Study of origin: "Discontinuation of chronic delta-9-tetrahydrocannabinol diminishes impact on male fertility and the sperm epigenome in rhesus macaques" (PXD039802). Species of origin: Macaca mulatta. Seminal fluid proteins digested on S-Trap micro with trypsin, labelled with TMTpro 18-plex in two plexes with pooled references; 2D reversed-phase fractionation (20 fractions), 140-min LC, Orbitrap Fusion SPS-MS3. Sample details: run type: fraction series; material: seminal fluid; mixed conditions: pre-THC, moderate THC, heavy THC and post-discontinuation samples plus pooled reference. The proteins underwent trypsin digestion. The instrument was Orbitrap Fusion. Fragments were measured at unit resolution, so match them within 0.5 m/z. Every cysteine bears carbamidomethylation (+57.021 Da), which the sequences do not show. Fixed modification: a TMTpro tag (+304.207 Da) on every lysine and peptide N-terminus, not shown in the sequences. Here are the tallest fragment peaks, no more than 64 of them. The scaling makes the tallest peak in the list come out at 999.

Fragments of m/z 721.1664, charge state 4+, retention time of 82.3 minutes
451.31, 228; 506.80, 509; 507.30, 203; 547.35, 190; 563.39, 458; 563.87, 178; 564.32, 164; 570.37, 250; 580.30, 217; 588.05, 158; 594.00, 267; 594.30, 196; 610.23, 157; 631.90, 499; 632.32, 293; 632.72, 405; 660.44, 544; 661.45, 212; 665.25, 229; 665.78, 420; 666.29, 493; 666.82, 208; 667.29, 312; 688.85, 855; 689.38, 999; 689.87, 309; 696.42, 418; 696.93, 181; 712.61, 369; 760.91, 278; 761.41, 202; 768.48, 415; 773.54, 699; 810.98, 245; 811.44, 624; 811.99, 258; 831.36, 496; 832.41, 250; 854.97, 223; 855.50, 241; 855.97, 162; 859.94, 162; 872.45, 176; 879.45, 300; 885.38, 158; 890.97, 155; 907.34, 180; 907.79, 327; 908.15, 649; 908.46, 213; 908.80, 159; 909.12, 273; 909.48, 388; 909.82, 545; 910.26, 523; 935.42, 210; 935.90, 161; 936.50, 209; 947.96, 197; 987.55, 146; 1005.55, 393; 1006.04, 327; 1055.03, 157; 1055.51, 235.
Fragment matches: {"y1": 451.31, "y2": 580.30, "y9^2+": 854.97, "y11^2+": 947.96, "y12^2+": 1005.55, "y13^2+": 1055.03, "b2": 547.35, "b3": 660.44, "b4": 773.54, "b5": 872.45, "b6": 987.55, "b14^2+": 935.42, "y8^2+ or b16^3+": 811.44, "b3 isotope": 661.45}
ID: EIILVDDASTEEHLKEK (prob. 0.99)
Modified residues: only the fixed ones
Theoretical neutral mass: 2880.6266 Da
Intensity explained: 21%
Backbone bonds with an ion: 9 of 16
Measured neutral mass: 2880.636 Da
Order not shown by the fragments: E1-I2, D7-A8, S9-L14